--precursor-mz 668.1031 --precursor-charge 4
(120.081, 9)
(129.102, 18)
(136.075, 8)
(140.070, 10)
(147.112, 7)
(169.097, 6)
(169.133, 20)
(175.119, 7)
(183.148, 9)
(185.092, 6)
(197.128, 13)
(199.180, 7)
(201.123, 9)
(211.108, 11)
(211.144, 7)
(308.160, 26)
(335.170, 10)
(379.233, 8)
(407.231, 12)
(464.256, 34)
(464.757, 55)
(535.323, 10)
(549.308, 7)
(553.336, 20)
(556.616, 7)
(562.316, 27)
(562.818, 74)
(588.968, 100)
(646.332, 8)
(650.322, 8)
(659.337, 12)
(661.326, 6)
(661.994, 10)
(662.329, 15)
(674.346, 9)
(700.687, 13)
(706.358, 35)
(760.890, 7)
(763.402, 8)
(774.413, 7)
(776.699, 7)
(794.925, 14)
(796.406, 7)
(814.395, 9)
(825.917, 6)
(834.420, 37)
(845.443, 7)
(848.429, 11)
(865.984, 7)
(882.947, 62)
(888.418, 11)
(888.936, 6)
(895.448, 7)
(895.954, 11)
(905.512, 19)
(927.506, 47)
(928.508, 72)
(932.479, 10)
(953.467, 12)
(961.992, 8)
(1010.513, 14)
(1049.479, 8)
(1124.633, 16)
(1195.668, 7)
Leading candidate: QLTPLPPSAPPSADDNIKTTAEHLR, probability 0.90
Mods: none
Theoretical neutral mass: 2668.3820 Da
Mass error: +0.5 ppm
Bond coverage: 6 of 24
Measured neutral mass: 2668.383 Da
Order not shown by the fragments: Q1-L5, S8-A9, P11-L24
Marked peaks:
175.12	y(1)
834.42	y(15)^2
556.62	y(15)^3
882.95	y(16)^2
588.97	y(16)^3
961.99	y(18)^2
1010.51	y(19)^2
706.36	y(20)^3
553.34	b(5)
905.51	b(9)
825.92	y(15)-NH3^2
953.47	y(18)-NH3^2
535.32	b(5)-H2O

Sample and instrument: Sample conditions: run type: standard. Note that fragmentation was by HCD. No biological sample was used; the peptides were synthesised.